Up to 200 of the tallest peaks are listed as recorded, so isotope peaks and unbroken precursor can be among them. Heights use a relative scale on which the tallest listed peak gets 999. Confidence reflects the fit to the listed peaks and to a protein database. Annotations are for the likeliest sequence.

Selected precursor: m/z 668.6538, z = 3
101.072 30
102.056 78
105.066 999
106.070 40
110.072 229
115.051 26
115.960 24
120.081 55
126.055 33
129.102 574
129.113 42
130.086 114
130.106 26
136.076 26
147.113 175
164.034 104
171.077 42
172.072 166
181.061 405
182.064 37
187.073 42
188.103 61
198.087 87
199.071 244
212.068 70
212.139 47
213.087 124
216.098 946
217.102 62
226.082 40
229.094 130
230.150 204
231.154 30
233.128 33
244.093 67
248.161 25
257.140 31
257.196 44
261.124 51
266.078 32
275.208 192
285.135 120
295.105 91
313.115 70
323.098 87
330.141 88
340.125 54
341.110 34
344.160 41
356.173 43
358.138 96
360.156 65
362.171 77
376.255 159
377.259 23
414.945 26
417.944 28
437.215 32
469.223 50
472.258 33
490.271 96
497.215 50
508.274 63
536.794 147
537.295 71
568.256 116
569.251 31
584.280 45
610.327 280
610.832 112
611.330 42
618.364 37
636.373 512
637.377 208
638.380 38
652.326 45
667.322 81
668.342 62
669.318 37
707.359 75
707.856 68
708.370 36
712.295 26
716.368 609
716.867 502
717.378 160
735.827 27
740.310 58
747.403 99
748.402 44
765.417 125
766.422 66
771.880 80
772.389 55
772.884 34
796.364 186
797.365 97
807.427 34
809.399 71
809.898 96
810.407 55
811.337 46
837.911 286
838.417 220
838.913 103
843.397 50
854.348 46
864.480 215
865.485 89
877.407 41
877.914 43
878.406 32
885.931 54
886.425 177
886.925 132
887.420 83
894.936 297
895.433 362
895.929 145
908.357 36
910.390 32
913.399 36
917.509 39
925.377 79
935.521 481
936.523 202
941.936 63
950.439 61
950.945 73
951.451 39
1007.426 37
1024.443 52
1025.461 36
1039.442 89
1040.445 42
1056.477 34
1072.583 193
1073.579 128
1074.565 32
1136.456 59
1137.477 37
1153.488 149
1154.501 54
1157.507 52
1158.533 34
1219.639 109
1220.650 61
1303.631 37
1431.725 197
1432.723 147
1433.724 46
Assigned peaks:
- imm Q, 101.072
- imm E, 102.056
- imm H, 110.072
- int(GG), 115.051
- imm F, 120.081
- y1-H2O, 129.102
- y1-NH3, 130.086
- y1-H2O isotope, 130.106
- imm Y, 136.076
- y1, 147.113
- int(NG), 172.072
- int(GE), 187.073
- a2, 188.103
- b2-H2O, 198.087
- b2-NH3, 199.071
- int(TK-H2O), 212.139
- int(PD), 213.087
- b2, 216.098
- b2 isotope, 217.102
- int(GGE-H2O), 226.082
- int(NGG), 229.094
- int(TK), 230.150
- int(TK) isotope, 231.154
- int(PY-CO), 233.128
- int(GGE), 244.093
- int(FH-CO), 257.140
- y2-H2O, 257.196
- int(PY), 261.124
- y2, 275.208
- int(FH), 285.135
- b3-NH3, 313.115
- b3, 330.141
- int(PYT-H2O), 344.160
- int(FHA), 356.173
- int(NGGE), 358.138
- int(PDF), 360.156
- int(PYT), 362.171
- y3, 376.255
- y3 isotope, 377.259
- int(HAVE), 437.215
- int(PDFH), 497.215
- y9^2, 536.794
- y9^2 isotope, 537.295
- int(PDFHA), 568.256
- y10^2, 610.327
- y10^2 isotope, 610.832
- y10^2 2nd isotope, 611.330
- y5-H2O, 618.364
- y5, 636.373
- y5 isotope, 637.377
- y5 2nd isotope, 638.380
- int(PDFHAV), 667.322
- y12-H2O^2, 707.359
- y12-H2O^2 isotope, 707.856
- y12^2, 716.368
- y12^2 isotope, 716.867
- y6-H2O, 747.403
- y6-H2O isotope, 748.402
- y6, 765.417
- y6 isotope, 766.422
- y13-H2O^2, 771.880
- y14^2, 809.399
- y14^2 isotope, 809.898
- y14^2 2nd isotope, 810.407
- y15^2, 837.911
- y15^2 isotope, 838.417
- y15^2 2nd isotope, 838.913
- y7, 864.480
- y7 isotope, 865.485
- y16-H2O^2, 885.931
- y16-NH3^2, 886.425
- y16-NH3^2 isotope, 886.925
- y16-NH3^2 2nd isotope, 887.420
- y16^2, 894.936
- y16^2 isotope, 895.433
- y16^2 2nd isotope, 895.929
- y8-H2O, 917.509
- y8, 935.521
- y8 isotope, 936.523
- y9, 1072.583
- y9 isotope, 1073.579
- y10, 1219.639
- y10 isotope, 1220.650
- y12, 1431.725
- y12 isotope, 1432.723
- y12 2nd isotope, 1433.724
Sequence: SQNGGEPDFHAVEPYTKK
Probability: 0.99
Theoretical neutral mass: 2002.9385 Da
Explained intensity: 72%
Backbone bonds with an ion: 13 of 17
Source protein: Signal transducer and activator of transcription 1-alpha/beta (STAT1, P42224)
Measured neutral mass: 2002.940 Da
Stretches of unproven order: S1-Q2, G5-E6, P7-D8, P14-Y15

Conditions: Digestion was done with trypsin. Instrument used: Q Exactive. Fragmentation used: HCD.